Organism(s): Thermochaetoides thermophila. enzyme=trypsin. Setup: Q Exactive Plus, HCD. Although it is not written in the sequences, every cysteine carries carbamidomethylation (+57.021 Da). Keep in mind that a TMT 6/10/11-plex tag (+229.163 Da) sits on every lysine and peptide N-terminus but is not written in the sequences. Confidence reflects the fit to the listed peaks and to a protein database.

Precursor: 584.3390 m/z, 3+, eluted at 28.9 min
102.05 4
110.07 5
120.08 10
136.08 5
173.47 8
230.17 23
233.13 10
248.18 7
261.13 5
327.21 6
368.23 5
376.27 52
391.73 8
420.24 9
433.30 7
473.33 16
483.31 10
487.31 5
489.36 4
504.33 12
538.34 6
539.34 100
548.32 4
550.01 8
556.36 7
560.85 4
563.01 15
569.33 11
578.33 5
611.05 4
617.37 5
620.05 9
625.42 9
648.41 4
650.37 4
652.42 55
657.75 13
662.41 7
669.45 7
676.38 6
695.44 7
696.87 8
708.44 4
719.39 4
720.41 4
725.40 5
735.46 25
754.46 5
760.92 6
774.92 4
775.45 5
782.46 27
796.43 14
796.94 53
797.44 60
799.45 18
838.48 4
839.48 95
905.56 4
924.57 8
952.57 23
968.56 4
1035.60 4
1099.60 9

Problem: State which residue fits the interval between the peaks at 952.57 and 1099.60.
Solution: Between the peaks lies a gap of 147.03, matching methionine (M) with oxidation, for which the residue mass is 147.04.

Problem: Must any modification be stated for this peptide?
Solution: Yes, the peptide has oxidation on M9.

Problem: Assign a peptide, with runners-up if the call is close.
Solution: GPVGLEGLM(ox)IYK
Probability correct: 90%
Competing matches: none

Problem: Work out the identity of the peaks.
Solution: {"E immonium": 102.05, "Y immonium": 136.08, "tag ion": 230.17, "int LM(ox)-CO": 233.13, "int LM(ox)": 261.13, "y1": 376.27, "b3": 483.31, "y2": 539.34, "precursor-CH4SO+++": 563.01, "y3": 652.42, "y4-CH4SO": 735.46, "a6": 754.46, "b6": 782.46, "y4": 799.45, "b7": 839.48, "y6-CH4SO": 905.56, "a8": 924.57, "b8": 952.57, "b9-CH4SO": 1035.60, "b9": 1099.60}